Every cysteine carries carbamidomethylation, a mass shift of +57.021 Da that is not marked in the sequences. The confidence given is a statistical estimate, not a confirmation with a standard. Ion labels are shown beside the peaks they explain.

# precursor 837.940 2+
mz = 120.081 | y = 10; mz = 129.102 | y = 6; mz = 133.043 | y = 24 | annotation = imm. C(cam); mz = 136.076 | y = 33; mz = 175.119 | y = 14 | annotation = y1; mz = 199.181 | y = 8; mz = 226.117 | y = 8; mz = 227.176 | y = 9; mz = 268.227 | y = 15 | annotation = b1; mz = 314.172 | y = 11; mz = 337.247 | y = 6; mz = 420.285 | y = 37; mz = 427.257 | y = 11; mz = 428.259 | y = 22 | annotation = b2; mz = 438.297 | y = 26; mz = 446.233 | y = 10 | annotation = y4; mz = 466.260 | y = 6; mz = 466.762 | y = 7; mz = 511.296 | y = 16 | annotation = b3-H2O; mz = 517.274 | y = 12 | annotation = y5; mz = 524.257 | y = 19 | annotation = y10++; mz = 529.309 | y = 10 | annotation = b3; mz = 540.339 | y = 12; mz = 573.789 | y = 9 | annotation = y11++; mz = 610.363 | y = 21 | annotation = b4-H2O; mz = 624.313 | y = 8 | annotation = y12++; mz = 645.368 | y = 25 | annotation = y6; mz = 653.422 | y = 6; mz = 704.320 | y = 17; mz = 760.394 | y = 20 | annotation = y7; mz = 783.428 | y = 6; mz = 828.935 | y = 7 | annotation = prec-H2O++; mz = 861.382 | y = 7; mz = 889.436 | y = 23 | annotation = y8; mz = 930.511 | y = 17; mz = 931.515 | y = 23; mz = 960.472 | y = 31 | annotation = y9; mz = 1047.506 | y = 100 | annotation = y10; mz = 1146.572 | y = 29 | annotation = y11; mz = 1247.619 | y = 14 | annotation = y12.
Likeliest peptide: (myr)-GCTVSAEDKAAAER
Assignment confidence: probable, 85%
PTMs: myristoylation on the N-terminus
Intensity explained: 62%
Bonds covered: 11 of 13
Precursor neutral mass: 1673.865 Da

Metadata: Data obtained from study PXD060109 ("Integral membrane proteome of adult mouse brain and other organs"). Sample origin: Mus musculus. Recorded for this sample: genotype: wild type; material: kidney; extract: integral membrane fraction (carbonate-extracted); time: adult. Peptides were generated by digestion with trypsin.